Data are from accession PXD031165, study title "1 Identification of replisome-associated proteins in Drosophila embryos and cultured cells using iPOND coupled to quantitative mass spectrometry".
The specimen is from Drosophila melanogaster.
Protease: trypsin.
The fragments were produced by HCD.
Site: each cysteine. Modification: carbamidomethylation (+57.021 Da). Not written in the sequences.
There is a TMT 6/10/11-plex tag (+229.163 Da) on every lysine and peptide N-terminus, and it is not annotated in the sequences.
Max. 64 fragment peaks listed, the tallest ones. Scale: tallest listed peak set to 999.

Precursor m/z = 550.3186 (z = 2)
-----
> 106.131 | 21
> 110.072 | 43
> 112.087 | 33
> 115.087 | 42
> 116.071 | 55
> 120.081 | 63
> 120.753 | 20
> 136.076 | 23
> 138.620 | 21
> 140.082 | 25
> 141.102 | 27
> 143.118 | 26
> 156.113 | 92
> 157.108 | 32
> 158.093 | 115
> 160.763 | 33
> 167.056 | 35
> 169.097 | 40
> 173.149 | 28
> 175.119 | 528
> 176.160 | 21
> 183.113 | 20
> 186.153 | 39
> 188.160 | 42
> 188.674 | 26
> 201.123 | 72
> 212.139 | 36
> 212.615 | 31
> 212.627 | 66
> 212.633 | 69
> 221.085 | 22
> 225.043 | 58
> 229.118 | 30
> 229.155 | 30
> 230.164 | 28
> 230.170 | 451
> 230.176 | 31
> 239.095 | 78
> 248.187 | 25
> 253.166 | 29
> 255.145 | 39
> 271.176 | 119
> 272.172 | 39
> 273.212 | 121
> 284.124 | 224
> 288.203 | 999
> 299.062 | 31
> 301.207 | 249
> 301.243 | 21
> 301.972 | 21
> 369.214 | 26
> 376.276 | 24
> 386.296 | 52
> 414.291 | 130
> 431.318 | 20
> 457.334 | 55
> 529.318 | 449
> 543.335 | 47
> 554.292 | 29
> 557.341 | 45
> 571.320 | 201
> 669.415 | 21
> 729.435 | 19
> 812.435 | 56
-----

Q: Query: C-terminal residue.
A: The residue is arginine (R).

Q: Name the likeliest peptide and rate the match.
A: ALDPADIR (firm)

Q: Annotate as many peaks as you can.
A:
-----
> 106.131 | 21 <?>
> 110.072 | 43 <?>
> 112.087 | 33 <imm R-NH3>
> 115.087 | 42 <?>
> 116.071 | 55 <?>
> 120.081 | 63 <?>
> 120.753 | 20 <?>
> 136.076 | 23 <?>
> 138.620 | 21 <?>
> 140.082 | 25 <?>
> 141.102 | 27 <PA-CO internal>
> 143.118 | 26 <?>
> 156.113 | 92 <?>
> 157.108 | 32 <y1-H2O>
> 158.093 | 115 <y1-NH3>
> 160.763 | 33 <?>
> 167.056 | 35 <?>
> 169.097 | 40 <PA internal>
> 173.149 | 28 <?>
> 175.119 | 528 <y1>
> 176.160 | 21 <?>
> 183.113 | 20 <?>
> 186.153 | 39 <?>
> 188.160 | 42 <?>
> 188.674 | 26 <?>
> 201.123 | 72 <LD-CO internal>
> 212.139 | 36 <?>
> 212.615 | 31 <?>
> 212.627 | 66 <?>
> 212.633 | 69 <?>
> 221.085 | 22 <?>
> 225.043 | 58 <?>
> 229.118 | 30 <LD internal>
> 229.155 | 30 <?>
> 230.164 | 28 <?>
> 230.170 | 451 <whole tag>
> 230.176 | 31 <?>
> 239.095 | 78 <?>
> 248.187 | 25 <?>
> 253.166 | 29 <?>
> 255.145 | 39 <?>
> 271.176 | 119 <y2-NH3>
> 272.172 | 39 <?>
> 273.212 | 121 <a1>
> 284.124 | 224 <DPA internal>
> 288.203 | 999 <y2>
> 299.062 | 31 <?>
> 301.207 | 249 <b1>
> 301.243 | 21 <?>
> 301.972 | 21 <?>
> 369.214 | 26 <?>
> 376.276 | 24 <?>
> 386.296 | 52 <a2>
> 414.291 | 130 <b2>
> 431.318 | 20 <?>
> 457.334 | 55 <?>
> 529.318 | 449 <b3>
> 543.335 | 47 <?>
> 554.292 | 29 <y5-NH3>
> 557.341 | 45 <?>
> 571.320 | 201 <y5>
> 669.415 | 21 <?>
> 729.435 | 19 <?>
> 812.435 | 56 <b6>
-----

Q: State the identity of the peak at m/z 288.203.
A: That peak, m/z 288.203, is y2: the last 2 residues (IR), charge 1+.

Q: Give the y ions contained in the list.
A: y1, y2 and y5.

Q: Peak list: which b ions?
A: b1, b2, b3 and b6.